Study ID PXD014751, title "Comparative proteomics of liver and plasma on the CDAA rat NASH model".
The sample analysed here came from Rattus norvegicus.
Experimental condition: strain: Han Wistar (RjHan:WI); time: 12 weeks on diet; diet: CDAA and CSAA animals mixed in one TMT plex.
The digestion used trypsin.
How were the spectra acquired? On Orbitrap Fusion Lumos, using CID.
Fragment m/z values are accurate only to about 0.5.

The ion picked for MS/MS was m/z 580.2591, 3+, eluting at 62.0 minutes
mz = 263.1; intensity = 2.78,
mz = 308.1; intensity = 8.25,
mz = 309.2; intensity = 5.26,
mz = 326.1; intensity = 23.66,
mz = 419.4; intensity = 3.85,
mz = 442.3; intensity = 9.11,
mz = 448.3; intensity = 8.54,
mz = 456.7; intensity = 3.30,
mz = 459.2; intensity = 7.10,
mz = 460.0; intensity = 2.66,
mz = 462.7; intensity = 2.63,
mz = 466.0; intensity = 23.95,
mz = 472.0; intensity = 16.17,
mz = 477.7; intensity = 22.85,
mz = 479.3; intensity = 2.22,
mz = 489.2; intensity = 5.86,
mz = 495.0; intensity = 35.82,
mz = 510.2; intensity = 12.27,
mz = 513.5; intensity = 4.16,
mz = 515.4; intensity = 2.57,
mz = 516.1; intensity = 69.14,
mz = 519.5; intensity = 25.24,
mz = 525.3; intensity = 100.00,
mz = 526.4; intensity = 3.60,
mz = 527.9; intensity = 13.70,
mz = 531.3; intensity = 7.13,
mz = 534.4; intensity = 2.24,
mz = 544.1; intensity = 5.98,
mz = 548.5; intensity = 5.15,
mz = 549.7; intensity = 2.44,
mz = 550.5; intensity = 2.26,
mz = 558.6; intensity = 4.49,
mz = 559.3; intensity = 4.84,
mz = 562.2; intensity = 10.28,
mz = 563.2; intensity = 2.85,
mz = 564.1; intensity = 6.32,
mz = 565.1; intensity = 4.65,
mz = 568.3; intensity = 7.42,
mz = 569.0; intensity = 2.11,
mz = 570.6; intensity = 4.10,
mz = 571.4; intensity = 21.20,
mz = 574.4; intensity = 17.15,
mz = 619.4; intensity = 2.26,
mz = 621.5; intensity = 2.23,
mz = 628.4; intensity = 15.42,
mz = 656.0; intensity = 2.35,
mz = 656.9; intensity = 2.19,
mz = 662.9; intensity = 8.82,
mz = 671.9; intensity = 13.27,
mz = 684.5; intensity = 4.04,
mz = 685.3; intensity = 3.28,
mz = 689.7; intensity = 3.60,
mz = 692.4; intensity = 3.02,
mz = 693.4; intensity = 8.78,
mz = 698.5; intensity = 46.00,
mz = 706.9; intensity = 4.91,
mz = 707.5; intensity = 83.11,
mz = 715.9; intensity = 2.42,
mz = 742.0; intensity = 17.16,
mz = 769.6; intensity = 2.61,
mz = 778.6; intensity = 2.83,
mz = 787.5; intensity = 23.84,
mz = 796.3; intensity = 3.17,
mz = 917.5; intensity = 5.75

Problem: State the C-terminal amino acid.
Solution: Phenylalanine (F)

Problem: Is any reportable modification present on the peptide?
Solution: Yes. Reportable: a TMT 6/10/11-plex tag on the N-terminus and carbamidomethylation on C12.

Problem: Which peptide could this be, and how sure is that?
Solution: [+229.1629]-RASEEDHSNSAC[+57.0215]F
Certainty: 0.99

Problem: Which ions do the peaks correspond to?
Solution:
326.1 y2
917.5 b6
459.2 b6++
527.9 b7++
571.4 b8++
628.4 b9++
671.9 b10++
448.3 b10+++
707.5 b11++
472.0 b11+++
787.5 b12++
308.1 y2-H2O
562.2 b8-H2O++
662.9 b10-H2O++
698.5 b11-H2O++
574.4 precursor-H2O+++